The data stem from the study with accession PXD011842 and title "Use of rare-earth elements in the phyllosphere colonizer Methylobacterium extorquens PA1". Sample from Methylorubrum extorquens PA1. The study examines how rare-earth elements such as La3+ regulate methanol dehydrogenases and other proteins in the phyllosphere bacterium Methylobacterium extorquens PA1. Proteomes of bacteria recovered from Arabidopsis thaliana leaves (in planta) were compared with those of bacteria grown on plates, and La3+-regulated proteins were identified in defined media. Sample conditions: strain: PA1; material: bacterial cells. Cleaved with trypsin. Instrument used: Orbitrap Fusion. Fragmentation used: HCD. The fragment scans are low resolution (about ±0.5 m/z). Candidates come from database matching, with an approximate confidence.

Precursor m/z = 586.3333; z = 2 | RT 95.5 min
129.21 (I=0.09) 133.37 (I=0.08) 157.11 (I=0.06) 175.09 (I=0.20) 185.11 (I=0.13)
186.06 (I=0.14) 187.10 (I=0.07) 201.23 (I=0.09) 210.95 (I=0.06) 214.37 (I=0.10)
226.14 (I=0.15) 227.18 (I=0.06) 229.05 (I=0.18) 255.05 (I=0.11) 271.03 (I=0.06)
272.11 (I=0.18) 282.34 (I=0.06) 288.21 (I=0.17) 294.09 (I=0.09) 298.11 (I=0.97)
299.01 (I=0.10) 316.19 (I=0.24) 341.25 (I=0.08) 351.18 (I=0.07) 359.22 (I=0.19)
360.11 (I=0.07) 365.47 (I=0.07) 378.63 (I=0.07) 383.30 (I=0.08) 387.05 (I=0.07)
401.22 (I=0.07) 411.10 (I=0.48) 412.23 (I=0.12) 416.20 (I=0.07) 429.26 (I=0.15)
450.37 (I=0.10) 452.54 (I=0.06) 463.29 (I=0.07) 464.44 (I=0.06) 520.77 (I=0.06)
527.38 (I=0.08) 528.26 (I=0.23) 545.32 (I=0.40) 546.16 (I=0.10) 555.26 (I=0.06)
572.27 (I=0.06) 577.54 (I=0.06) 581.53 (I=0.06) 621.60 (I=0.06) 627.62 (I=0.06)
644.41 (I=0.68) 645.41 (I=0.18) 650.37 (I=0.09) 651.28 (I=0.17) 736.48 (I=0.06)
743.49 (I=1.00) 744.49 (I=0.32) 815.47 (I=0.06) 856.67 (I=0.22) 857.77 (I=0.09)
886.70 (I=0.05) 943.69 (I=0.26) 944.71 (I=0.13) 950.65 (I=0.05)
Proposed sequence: [Carbamyl]-GQSLVVWAIR - 0.90
Precursor error: +0.9 ppm
Matched intensity: 66%
Backbone bonds with an ion: 8 of 9
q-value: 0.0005
Order taken from the database: G1-Q2
Fragment matches:
129.21 (I=0.09)[unassigned] 133.37 (I=0.08)[unassigned] 157.11 (I=0.06)[y1-H2O] 175.09 (I=0.20)[y1] 185.11 (I=0.13)[unassigned]
186.06 (I=0.14)[unassigned] 187.10 (I=0.07)[unassigned] 201.23 (I=0.09)[a2] 210.95 (I=0.06)[unassigned] 214.37 (I=0.10)[unassigned]
226.14 (I=0.15)[unassigned] 227.18 (I=0.06)[unassigned] 229.05 (I=0.18)[b2] 255.05 (I=0.11)[unassigned] 271.03 (I=0.06)[unassigned]
272.11 (I=0.18)[unassigned] 282.34 (I=0.06)[unassigned] 288.21 (I=0.17)[y2] 294.09 (I=0.09)[unassigned] 298.11 (I=0.97)[b3-H2O]
299.01 (I=0.10)[unassigned] 316.19 (I=0.24)[b3] 341.25 (I=0.08)[y3-H2O] 351.18 (I=0.07)[unassigned] 359.22 (I=0.19)[y3]
360.11 (I=0.07)[unassigned] 365.47 (I=0.07)[unassigned] 378.63 (I=0.07)[unassigned] 383.30 (I=0.08)[unassigned] 387.05 (I=0.07)[unassigned]
401.22 (I=0.07)[a4] 411.10 (I=0.48)[b4-H2O] 412.23 (I=0.12)[unassigned] 416.20 (I=0.07)[unassigned] 429.26 (I=0.15)[b4]
450.37 (I=0.10)[unassigned] 452.54 (I=0.06)[unassigned] 463.29 (I=0.07)[unassigned] 464.44 (I=0.06)[unassigned] 520.77 (I=0.06)[unassigned]
527.38 (I=0.08)[unassigned] 528.26 (I=0.23)[b5] 545.32 (I=0.40)[y4] 546.16 (I=0.10)[y4 isotope] 555.26 (I=0.06)[unassigned]
572.27 (I=0.06)[unassigned] 577.54 (I=0.06)[prec-H2O++] 581.53 (I=0.06)[unassigned] 621.60 (I=0.06)[unassigned] 627.62 (I=0.06)[unassigned]
644.41 (I=0.68)[y5] 645.41 (I=0.18)[y5 isotope] 650.37 (I=0.09)[unassigned] 651.28 (I=0.17)[unassigned] 736.48 (I=0.06)[unassigned]
743.49 (I=1.00)[y6] 744.49 (I=0.32)[y6 isotope] 815.47 (I=0.06)[unassigned] 856.67 (I=0.22)[y7] 857.77 (I=0.09)[y7 isotope]
886.70 (I=0.05)[unassigned] 943.69 (I=0.26)[y8] 944.71 (I=0.13)[y8 isotope] 950.65 (I=0.05)[unassigned]